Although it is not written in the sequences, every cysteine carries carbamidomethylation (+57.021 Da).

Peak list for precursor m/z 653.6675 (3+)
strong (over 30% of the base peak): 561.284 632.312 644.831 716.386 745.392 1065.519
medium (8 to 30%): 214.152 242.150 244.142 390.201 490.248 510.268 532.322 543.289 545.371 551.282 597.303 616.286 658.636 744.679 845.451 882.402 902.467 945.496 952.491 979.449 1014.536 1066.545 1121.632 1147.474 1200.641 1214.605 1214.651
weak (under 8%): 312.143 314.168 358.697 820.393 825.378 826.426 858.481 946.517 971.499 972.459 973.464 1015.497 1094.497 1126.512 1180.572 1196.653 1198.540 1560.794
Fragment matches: 490.248 [y4]; 561.284 [y5]; 632.312 [y6]; 745.392 [y7]; 858.481 [y8]; 945.496 [y9]; 1014.536 [b10]; 551.282 [b11^2+]; 1214.605 [b12]; 314.168 [b6-17^2+]; 1196.653 [b12-18]
Peptide: FDKPGVQGNASLLAASNNR
Chance of being right: 0.90
Molecular formula: C83H135N27O28
Calculated monoisotopic mass: 1957.9970 Da
Error: -8.3 ppm
Cleavages seen: 6 of 18
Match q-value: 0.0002
Observed mass: 1957.981 Da
Order taken from the database: F1-A10, S16-R19

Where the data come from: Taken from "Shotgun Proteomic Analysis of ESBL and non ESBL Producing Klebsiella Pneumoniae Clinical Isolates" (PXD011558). Sample from Klebsiella pneumoniae subsp. pneumoniae KP5-1. The proteins were cleaved with trypsin. Instrument: TripleTOF 5600.